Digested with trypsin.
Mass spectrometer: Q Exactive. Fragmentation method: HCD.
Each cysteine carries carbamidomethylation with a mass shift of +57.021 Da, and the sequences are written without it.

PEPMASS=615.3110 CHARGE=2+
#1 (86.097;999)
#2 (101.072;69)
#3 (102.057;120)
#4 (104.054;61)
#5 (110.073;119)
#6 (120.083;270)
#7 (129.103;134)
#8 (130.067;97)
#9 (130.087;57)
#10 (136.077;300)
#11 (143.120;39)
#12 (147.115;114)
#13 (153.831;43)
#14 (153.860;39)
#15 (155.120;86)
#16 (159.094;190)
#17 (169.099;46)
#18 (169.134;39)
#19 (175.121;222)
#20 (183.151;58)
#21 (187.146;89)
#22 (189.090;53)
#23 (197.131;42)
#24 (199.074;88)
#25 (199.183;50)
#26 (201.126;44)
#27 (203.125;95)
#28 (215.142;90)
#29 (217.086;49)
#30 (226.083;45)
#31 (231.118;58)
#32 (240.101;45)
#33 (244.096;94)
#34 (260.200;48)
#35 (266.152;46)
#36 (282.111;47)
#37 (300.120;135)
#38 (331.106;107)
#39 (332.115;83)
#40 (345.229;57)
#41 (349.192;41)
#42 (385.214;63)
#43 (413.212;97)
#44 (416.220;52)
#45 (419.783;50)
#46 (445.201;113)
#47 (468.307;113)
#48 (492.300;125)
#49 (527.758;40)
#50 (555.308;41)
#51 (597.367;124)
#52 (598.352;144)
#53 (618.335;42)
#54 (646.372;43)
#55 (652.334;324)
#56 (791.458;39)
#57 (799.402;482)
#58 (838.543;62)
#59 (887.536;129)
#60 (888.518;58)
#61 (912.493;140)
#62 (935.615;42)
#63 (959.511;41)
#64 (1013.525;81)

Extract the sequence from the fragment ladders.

Precursor m/z = 615.3110, charge = 2+, neutral mass = 1228.607 Da.

With water plus a proton (19.018) as the starting point, the y ladder from the C-terminus reads:
y1 175.121: +156.103 = R
y3 345.229: +170.108 = perhaps A + V, or G + L/I (order unknown)
y4 492.300: +147.071 = F
y5 652.334: +160.034 = C(+57.02)
y6 799.402: +147.068 = F
y7 912.493: +113.091 = L/I
y8 1013.525: +101.032 = T
Gap from the last y ion to MH+: 216.09 = perhaps D + T, or E + S (order unknown)

From these steps alone: {216.09}TLFCF{170.108}R. I and L are not distinguished.

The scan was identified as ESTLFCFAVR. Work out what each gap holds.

ES accounts for the 216.09 gap (calc. 216.075).
AV accounts for the 170.108 gap (calc. 170.106).
Whole peptide: calculated 1228.591 Da, measured 1228.607.

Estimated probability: 0.99
Assignments: y1 = 175.121 | y3 = 345.229 | y4 = 492.300 | y5 = 652.334 | y6 = 799.402 | y7 = 912.493 | y8 = 1013.525 | b2 = 217.086 | b2-H2O = 199.074 | b3-H2O = 300.120 | b4-H2O = 413.212 | a1 = 102.057 | a2 = 189.090 | int. TL-CO = 187.146 | int. TL-H2O = 197.131 | int. TL = 215.142 | L/I immonium = 86.097 | F immonium = 120.083